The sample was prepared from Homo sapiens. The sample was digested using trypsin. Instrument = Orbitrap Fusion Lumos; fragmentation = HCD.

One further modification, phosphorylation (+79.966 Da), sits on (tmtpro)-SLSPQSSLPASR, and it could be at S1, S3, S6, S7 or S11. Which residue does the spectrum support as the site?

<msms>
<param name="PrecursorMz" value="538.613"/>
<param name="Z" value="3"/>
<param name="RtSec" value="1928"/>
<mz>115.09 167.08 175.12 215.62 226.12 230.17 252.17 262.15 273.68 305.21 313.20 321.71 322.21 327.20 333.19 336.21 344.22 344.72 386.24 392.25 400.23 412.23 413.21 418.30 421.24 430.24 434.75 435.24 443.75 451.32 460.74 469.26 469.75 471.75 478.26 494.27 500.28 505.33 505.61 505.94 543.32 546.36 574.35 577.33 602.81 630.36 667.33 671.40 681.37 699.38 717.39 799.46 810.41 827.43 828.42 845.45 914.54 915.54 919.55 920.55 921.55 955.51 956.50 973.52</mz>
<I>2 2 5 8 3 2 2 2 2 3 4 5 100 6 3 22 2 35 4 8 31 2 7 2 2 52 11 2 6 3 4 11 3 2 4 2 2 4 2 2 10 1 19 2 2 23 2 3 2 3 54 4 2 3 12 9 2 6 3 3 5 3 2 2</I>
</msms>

S3 is the site: (tmtpro)-SLS(ph)PQSSLPASR. When tested against b_1 at 392.25 and b_2 at 505.33, the placement at S3 holds and the placement at S1 does not. Putting the modification on S3 matches y_9++ at 471.75, y_7 at 717.39 and y_8 at 845.45; putting it on S6 does not. y_6 at 630.36, y_7 at 717.39 and y_8 at 845.45 will fit S3 but will not fit S7.

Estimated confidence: high, 99%
Fragment annotation: y_1 = 175.12; y_4++ = 215.62; int PQ = 226.12; y_2 = 262.15; whole tag = 305.21; y_3 = 333.19; b_1 = 392.25; y_4-H2O = 412.23; y_4-NH3 = 413.21; y_4 = 430.24; y_9++ = 471.75; b_2 = 505.33; y_5 = 543.32; b_3-H3PO4 = 574.35; y_6 = 630.36; b_4-H3PO4 = 671.40; y_7-H2O = 699.38; y_7 = 717.39; b_5-H3PO4 = 799.46; y_8-H2O = 827.43; y_8-NH3 = 828.42; y_8 = 845.45; b_7-H3PO4 = 973.52